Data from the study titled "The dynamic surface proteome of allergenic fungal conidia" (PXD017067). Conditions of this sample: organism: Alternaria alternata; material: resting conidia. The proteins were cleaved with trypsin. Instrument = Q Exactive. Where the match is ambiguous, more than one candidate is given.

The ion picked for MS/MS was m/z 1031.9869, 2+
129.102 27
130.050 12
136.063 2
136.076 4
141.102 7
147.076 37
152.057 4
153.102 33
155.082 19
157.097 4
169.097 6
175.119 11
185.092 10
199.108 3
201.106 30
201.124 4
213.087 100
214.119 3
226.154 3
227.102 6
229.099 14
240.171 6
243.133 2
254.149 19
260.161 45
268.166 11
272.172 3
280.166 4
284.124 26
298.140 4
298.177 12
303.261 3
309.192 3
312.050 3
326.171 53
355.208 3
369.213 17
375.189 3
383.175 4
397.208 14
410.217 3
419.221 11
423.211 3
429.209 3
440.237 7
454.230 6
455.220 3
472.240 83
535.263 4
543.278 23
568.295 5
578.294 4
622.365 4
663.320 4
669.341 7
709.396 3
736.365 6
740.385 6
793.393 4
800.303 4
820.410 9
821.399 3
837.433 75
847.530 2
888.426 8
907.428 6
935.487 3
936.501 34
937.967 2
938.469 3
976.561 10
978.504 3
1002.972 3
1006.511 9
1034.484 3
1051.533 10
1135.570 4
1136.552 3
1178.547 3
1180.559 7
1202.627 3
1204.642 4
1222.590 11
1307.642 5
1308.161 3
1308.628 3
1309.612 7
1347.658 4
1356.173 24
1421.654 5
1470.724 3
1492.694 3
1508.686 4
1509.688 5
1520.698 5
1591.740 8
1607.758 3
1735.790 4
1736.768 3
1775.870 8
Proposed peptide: KTYGQSAGNVGDEGGVAPDIQ
Reliability: firm
Formula: C86H135N25O34 | Theoretical neutral mass: 2061.9603 Da | Bond coverage: 10 of 20 | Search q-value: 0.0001 | From protein: Enolase (ENO, Q9HDT3) | Protein positions: 199-219 | Precursor neutral mass: 2061.959 Da | Termini: one end was not made by the enzyme | Order taken from the database: K1-Q5, S6-A7, V10-D12, E13-V16
Assignments:
  130.05 y1-NH3
  136.08 imm(Y)
  147.08 y1
  214.12 GGV internal
  243.13 y2-NH3
  260.16 y2
  268.17 VAP internal
  284.12 APD internal
  326.17 PDI internal
  375.19 y3
  397.21 APDI internal
  454.23 y4-H2O
  455.22 y4-NH3
  472.24 y4
  543.28 y5
  578.29 b5
  736.37 b7
  793.39 b8
  907.43 b9
  1178.55 b12
  1309.61 y14-H2O
  1520.70 b16
  1591.74 b17